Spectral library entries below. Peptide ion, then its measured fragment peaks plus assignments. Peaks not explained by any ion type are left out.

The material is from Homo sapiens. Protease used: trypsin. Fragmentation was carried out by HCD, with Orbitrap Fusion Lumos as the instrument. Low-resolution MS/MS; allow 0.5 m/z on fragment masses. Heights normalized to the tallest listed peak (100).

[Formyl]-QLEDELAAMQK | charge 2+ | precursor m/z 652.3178
picco 129.11 int. 38 <a1>
picco 147.20 int. 27 <y1>
picco 157.08 int. 20 <b1>
picco 242.15 int. 44 <a2>
picco 252.14 int. 20 <b2-H2O>
picco 257.21 int. 22 <y2-H2O>
picco 258.15 int. 37 <y2-NH3>
picco 270.16 int. 100 <b2>
picco 275.20 int. 42 <y2>
picco 371.22 int. 13 <a3>
picco 399.22 int. 42 <b3>
picco 406.23 int. 54 <y3>
picco 407.10 int. 12 <y3+i>
picco 477.25 int. 72 <y4>
picco 478.21 int. 17 <y4+i>
picco 496.24 int. 28 <b4-H2O>
picco 514.28 int. 29 <b4>
picco 548.35 int. 70 <y5>
picco 549.38 int. 13 <y5+i>
picco 625.32 int. 15 <b5-H2O>
picco 661.40 int. 44 <y6>
picco 662.37 int. 15 <y6+i>
picco 756.36 int. 20 <b6>
picco 790.49 int. 30 <y7>
picco 791.53 int. 12 <y7+i>
picco 827.43 int. 14 <b7>
picco 905.53 int. 91 <y8>
picco 906.49 int. 35 <y8+i>
picco 1034.59 int. 65 <y9>
picco 1035.59 int. 35 <y9+i>
Confidence in the match: highly likely, 90%